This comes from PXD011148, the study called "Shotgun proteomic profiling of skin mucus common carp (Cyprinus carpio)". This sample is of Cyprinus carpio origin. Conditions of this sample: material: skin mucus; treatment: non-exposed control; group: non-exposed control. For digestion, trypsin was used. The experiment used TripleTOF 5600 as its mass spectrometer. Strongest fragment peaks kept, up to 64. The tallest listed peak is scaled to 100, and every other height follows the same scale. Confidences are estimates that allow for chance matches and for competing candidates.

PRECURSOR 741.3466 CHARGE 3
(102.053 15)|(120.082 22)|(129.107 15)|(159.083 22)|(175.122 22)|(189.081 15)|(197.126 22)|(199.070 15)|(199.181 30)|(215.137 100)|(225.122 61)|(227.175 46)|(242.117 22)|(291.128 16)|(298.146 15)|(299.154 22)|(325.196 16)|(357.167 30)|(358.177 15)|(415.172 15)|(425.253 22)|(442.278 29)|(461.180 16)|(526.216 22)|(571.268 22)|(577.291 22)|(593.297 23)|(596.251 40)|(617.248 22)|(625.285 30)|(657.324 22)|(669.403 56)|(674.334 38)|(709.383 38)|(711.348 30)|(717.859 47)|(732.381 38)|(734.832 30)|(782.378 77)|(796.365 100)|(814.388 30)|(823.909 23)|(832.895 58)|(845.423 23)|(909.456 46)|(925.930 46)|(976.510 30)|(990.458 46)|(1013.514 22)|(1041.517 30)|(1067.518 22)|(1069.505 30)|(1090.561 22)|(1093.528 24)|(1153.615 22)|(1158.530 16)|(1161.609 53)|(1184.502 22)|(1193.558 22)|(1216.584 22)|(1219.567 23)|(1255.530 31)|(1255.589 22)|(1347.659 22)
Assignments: 102.053 = a1; 215.137 = a2; 225.122 = b2-H2O; 674.334 = y12²⁺; 717.859 = y13²⁺; 782.378 = y14²⁺; 823.909 = y15-H2O²⁺; 832.895 = y15²⁺; 925.930 = y17²⁺; 990.458 = y18²⁺; 1090.561 = y9; 1161.609 = y10; 1347.659 = y12
Suggested sequence: ELEDATESADAMNREVNSLK (0.90)
Modifications: none | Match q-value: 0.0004 | Order not shown by the fragments: E1-L2, D4-A5, A9-D10, M12-K20